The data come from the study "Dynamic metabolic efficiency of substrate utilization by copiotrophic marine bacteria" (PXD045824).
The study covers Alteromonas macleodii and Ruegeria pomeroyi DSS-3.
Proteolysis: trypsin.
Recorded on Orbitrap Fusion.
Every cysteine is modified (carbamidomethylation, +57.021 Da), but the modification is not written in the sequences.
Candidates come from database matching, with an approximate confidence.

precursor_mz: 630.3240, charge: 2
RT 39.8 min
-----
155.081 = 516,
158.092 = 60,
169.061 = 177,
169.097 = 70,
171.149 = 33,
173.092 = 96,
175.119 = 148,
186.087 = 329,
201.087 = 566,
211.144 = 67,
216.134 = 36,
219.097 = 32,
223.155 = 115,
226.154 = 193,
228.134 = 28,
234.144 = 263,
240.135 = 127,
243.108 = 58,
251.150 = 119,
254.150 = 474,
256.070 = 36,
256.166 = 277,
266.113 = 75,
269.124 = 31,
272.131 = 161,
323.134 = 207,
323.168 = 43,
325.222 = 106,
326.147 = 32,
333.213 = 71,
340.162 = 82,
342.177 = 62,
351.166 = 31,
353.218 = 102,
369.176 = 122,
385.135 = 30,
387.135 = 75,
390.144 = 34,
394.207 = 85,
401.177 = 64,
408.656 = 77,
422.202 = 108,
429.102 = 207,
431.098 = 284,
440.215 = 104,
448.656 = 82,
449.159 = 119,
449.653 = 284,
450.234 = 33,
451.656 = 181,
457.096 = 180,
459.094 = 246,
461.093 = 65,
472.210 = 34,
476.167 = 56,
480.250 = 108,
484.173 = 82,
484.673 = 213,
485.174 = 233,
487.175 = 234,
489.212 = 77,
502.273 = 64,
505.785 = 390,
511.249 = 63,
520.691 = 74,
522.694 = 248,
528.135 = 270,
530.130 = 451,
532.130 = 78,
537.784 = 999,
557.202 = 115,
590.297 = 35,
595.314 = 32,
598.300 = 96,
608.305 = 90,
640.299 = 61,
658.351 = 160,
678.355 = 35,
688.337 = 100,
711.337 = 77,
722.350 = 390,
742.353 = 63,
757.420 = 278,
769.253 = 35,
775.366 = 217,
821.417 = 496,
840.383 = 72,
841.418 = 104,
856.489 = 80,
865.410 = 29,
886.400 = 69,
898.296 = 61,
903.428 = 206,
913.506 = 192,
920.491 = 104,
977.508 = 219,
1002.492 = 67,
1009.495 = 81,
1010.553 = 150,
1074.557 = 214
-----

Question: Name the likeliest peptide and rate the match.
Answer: ANPGVVNQM[Oxidation]VSK, probability 0.99

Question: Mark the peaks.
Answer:
- a2, 158.09
- b2-NH3, 169.06
- b2, 186.09
- y2-H2O, 216.13
- y2, 234.14
- int PGV, 254.15
- int GVV, 256.17
- b3-NH3, 266.11
- int NPG, 269.12
- b4-NH3, 323.13
- y3, 333.21
- b4, 340.16
- int VNQ, 342.18
- int PGVV, 353.22
- int NQM[Oxidation], 390.14
- b5-NH3, 422.20
- y4, 480.25
- int VNQM[Oxidation], 489.21
- y10-CH4SO++, 505.79
- y10++, 537.78
- y5-H2O, 590.30
- y5, 608.31
- y6-CH4SO, 658.35
- y6, 722.35
- y7-CH4SO, 757.42
- y7, 821.42
- y8-CH4SO, 856.49
- y9-CH4SO, 913.51
- y8, 920.49
- y9, 977.51
- y10, 1074.56

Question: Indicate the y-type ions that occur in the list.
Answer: y2, y3, y4, y5, y6, y7, y8, y9 and y10.

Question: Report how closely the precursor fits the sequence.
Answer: Calc. m/z 630.3243, error -0.4 ppm.